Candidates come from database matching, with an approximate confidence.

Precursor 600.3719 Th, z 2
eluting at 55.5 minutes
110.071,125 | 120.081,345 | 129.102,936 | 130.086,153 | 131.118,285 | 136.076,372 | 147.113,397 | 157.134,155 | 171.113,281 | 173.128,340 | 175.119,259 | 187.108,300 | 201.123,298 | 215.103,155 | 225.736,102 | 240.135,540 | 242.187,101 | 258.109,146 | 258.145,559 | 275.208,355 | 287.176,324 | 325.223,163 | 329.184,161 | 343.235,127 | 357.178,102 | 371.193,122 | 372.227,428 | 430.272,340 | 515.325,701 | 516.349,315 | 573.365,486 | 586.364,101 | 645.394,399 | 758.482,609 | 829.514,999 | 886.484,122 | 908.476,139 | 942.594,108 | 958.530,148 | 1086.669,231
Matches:
- LGSIAIEGALKK 0.99
Modified residues: none; Formula: C54H98N14O16; Calculated monoisotopic mass: 1198.7285 Da; Share of listed intensity explained: 61%; Bonds covered: 8 of 11; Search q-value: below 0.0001; Source protein: Acetyl-CoA C-acetyltransferase (A0A3Q7I756); Location: 39-50; Taxon: Solanum lycopersicum; Measured neutral mass: 1198.729 Da
Fragment assignments: 129.102 y(1)-H2O+, 130.086 y(1)-NH3+, 147.113 y(1)+, 171.113 b(2)+, 173.128 internal-SI-CO, 201.123 internal-SI, 240.135 b(3)-H2O+, 242.187 internal-LK, 258.109 internal-EGA, 258.145 b(3)+, 275.208 y(2)+, 329.184 internal-GSIA, 371.193 internal-AIEG, 515.325 y(10)++, 516.349 y(5)+, 645.394 y(6)+, 758.482 y(7)+, 829.514 y(8)+, 942.594 y(9)+

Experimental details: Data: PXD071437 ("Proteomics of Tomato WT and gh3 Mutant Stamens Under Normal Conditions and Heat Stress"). The sample derives from Solanum lycopersicum. Enzymatic digestion was performed using trypsin. For these measurements the instrument was Q Exactive.